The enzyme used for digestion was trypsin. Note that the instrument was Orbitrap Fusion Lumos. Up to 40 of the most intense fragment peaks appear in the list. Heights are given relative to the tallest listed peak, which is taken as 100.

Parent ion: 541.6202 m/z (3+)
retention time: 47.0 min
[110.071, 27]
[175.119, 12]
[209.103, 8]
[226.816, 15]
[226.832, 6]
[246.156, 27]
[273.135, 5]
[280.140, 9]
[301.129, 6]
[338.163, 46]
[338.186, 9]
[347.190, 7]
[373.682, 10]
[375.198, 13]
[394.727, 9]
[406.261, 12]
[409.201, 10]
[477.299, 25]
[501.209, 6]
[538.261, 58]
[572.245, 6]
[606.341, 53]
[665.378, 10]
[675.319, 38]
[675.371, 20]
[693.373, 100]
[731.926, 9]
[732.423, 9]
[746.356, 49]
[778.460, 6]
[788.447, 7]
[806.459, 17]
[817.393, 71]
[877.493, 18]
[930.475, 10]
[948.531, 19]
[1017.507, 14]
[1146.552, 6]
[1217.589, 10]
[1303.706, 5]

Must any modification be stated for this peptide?
Reportable modification: yes; a TMTpro tag on the N-terminus.

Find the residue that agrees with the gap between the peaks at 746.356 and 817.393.
The two peaks differ by 71.037; this matches alanine (A), residue mass 71.037.

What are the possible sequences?
[TMTpro]-TAESIAAHYEAR (prob. 99%)

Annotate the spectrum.
110.071 H immonium; 175.119 y1; 209.103 internal-AH; 246.156 y2; 273.135 internal-HY-CO; 280.140 internal-AAH; 301.129 internal-HY; 338.163 y5++; 373.682 y6++; 375.198 y3; 406.261 b1; 409.201 y7++; 477.299 b2; 501.209 internal-AHYE; 538.261 y4; 606.341 b3; 665.378 a4; 675.319 y5; 693.373 b4; 746.356 y6; 778.460 a5; 788.447 b5-H2O; 806.459 b5; 817.393 y7; 877.493 b6; 930.475 y8; 948.531 b7; 1017.507 y9; 1146.552 y10; 1217.589 y11

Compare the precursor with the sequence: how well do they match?
m/z calculated: 541.6201. Resulting error: +0.2 ppm.